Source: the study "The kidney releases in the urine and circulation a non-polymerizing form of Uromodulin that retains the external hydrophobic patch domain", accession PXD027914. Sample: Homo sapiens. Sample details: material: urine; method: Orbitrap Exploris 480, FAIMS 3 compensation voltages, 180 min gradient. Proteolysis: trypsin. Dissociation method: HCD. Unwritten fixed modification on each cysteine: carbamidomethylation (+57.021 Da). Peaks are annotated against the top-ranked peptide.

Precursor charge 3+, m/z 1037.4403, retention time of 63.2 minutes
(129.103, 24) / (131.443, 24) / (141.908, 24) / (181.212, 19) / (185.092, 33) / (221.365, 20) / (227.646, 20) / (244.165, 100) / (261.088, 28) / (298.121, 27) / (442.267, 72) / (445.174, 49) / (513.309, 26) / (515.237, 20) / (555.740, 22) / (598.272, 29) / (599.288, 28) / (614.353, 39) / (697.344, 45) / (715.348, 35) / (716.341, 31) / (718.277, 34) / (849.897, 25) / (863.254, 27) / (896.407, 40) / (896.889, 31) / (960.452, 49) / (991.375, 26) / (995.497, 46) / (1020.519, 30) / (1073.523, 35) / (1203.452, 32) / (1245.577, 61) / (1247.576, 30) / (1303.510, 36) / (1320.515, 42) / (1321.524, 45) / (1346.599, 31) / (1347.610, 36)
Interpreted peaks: y(2) +PK 244.165 | y(4) +PT 442.267 | y(5) +A 513.309 | y(6) +T 614.353 | y(9) +CAD 960.452 | y(10) +L 1073.523 | y(12) +GD 1245.577 | y(13) +T 1346.599 | b(7) 863.254 | b(8) +K 991.375 | b(11) +ETV 1320.515 | y(1)-H2O 129.103 | b(10)-H2O 1203.452 | b(11)-NH3 1303.510 | int(PS) 185.092 | int(ME) 261.088 | int(PSME) 445.174 | int(PCKETV) 715.348 | b(11) isotope 1321.524 | y(13) isotope 1347.610
Possible sequences:
1. ESCNDPCKETVPSMETGDLCADTAPTPK (90%)
Chemical formula: C124H200N34O51S4; Calculated mass: 3109.2985 Da; Matched intensity: 60%; Bond coverage: 11 of 27; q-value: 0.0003; Neutral mass: 3109.299 Da; Order not shown by the fragments: E1-C7, E9-V11, P12-E15, G17-D18, C20-D22, P25-T26, P27-K28